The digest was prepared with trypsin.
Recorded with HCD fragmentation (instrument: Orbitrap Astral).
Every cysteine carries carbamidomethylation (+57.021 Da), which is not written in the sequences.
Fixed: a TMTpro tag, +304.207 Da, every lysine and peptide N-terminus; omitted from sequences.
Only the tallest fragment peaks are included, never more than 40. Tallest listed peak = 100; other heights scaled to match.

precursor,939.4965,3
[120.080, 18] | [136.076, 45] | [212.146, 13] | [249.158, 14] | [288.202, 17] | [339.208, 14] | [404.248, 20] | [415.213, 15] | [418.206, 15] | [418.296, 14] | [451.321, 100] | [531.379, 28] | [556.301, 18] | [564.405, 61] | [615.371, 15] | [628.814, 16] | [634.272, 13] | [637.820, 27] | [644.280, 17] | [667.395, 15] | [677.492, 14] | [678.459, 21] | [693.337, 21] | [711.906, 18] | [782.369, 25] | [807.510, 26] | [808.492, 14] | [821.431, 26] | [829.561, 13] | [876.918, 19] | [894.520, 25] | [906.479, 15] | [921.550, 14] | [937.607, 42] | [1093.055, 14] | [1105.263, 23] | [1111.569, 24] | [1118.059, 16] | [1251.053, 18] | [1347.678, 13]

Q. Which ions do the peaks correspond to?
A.
mz,ion
120.080,immonium F
136.076,immonium Y
418.296,b(1)
451.321,y(1)
531.379,b(2)
564.405,y(2)
677.492,y(3)
678.459,b(3)
807.510,b(4)
894.520,b(5)
1111.569,b(7)

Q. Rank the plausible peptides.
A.
#1 LIFESCGYEANYLGSMLIK, probability 0.99

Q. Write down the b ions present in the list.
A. b1, b2, b3, b4, b5 and b7.

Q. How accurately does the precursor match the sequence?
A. The calculated value is m/z 939.5001, and the resulting error is -3.9 ppm.

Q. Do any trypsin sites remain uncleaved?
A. Missed sites: 0.

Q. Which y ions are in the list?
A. y1, y2 and y3.